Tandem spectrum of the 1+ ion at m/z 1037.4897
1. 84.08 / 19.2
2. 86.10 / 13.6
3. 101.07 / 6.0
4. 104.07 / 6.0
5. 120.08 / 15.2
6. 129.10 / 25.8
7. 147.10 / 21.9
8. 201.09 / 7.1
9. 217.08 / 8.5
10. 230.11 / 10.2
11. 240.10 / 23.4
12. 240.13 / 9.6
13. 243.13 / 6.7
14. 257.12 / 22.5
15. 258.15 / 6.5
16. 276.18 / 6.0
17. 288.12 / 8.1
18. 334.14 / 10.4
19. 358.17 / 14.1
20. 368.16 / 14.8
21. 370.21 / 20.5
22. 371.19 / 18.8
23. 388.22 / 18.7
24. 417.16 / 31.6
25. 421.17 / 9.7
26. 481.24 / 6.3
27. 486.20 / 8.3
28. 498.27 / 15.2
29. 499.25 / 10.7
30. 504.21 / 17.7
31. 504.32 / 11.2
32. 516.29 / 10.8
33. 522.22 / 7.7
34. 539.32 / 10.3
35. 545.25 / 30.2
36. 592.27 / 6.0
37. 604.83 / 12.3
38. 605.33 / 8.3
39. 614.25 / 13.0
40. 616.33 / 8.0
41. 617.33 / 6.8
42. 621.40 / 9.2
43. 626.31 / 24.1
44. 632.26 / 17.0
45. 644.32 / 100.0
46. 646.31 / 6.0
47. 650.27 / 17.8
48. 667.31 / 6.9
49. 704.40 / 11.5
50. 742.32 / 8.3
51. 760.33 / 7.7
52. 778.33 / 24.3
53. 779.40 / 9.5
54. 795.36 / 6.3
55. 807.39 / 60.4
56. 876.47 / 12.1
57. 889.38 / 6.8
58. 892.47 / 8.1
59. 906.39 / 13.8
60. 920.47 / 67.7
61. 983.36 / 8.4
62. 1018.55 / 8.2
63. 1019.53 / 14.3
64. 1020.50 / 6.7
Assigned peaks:
- 388.22: y3+ +QQL
- 516.29: y4+ +Q
- 617.33: y5+ +T
- 334.14: b3+ +ADF
- 421.17: b4+ +S
- 522.22: b5+ +T
- 650.27: b6+ +Q
- 778.33: b7+ +Q
- 906.39: b8+ +Q
- 370.21: y3-H2O+
- 498.27: y4-H2O+
- 499.25: y4-NH3+
- 504.21: b5-H2O+
- 632.26: b6-H2O+
- 760.33: b7-H2O+
- 358.17: int. TQQ
- 86.10: imm. L/I
- 101.07: imm. Q
- 120.08: imm. F
Best candidate: ADFSTQQQL 0.99
Mods: none; Error: -0.1 ppm; Bond coverage: 6 of 8; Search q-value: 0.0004; Source protein: [F-actin]-monooxygenase MICAL3 (MICAL3, Q7RTP6); Residues whose order the peaks leave open: A1-F3
Looks chimeric with: SEAEKVYIV (1+), giving b2+ 217.08, b3+ 288.12, b4+ 417.16, b5+ 545.25, y5+ 621.40, b6+ 644.32, b7+ 807.39, b8+ 920.47

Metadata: Biological source: Homo sapiens. HLA class I peptides immunopurified from 1x10^9 cells with W6/32 antibody, eluted with 1% TFA, 5 kDa filtered; Reprosil C18-Aqua capillary column, 180 min 7-40% acetonitrile gradient, Q Exactive Plus data-dependent MS/MS. The sample: strain: HMy2.C1R transfected with HLA-B*40:02; material: B lymphoblastoid cells; extract: HLA class I-bound peptides (W6/32 immunoaffinity, acid elution). No protease step here; the peptides were measured undigested. Precursor fragmentation: HCD.